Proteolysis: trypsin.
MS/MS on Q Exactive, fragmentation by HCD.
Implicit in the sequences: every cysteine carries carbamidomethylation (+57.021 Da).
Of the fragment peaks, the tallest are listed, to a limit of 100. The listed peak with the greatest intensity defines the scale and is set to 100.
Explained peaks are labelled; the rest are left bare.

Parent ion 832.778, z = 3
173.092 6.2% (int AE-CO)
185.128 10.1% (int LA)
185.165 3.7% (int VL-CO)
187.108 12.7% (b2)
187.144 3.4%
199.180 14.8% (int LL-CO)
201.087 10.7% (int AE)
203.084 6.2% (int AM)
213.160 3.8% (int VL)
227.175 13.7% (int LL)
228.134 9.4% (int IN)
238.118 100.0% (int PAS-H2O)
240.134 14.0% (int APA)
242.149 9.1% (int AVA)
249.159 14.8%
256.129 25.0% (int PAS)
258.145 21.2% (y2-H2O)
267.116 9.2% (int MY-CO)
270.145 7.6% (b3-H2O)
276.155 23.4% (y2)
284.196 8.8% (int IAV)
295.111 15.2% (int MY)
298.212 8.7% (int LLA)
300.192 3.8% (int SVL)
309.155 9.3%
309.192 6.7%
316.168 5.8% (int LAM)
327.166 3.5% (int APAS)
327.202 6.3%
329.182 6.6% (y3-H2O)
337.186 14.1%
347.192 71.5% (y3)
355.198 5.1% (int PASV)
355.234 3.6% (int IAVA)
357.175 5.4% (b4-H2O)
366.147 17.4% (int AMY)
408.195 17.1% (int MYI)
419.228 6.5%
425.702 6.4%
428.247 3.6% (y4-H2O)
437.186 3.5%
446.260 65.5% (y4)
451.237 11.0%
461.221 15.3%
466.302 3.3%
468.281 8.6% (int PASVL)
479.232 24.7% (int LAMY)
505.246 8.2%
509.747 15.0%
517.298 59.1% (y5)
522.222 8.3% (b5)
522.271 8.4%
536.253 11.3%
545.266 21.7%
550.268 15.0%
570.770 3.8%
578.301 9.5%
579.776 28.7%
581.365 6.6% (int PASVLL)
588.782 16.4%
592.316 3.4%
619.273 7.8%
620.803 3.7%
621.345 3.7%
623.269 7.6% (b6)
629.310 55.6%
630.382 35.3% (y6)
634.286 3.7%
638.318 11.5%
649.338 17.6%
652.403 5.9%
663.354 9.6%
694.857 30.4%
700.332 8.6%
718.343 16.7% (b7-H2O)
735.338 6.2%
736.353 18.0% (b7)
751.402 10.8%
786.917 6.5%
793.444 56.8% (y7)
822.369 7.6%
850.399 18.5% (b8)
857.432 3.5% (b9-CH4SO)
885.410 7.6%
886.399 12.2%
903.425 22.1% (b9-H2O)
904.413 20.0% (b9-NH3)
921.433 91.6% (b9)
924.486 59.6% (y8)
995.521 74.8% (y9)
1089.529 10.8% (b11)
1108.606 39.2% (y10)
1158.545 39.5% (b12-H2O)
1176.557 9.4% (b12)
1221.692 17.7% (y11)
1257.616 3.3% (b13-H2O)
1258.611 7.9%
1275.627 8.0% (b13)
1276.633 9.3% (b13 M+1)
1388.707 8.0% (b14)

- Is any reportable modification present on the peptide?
  The answer is yes: oxidation on M5.

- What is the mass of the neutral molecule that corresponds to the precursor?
  The neutral mass is 2495.312 Da, from (m/z − 1.00728) × 3.

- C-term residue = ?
  K, lysine.

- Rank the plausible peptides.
  1. VSTSM(ox)TINAPASVLLAMYIAVAEK [high, 99%]

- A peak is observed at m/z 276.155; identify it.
  Peak at m/z 276.155, assigned y2: the last 2 residues (EK), charge 1+.

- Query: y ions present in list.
  y2, y3, y4, y5, y6, y7, y8, y9, y10 and y11.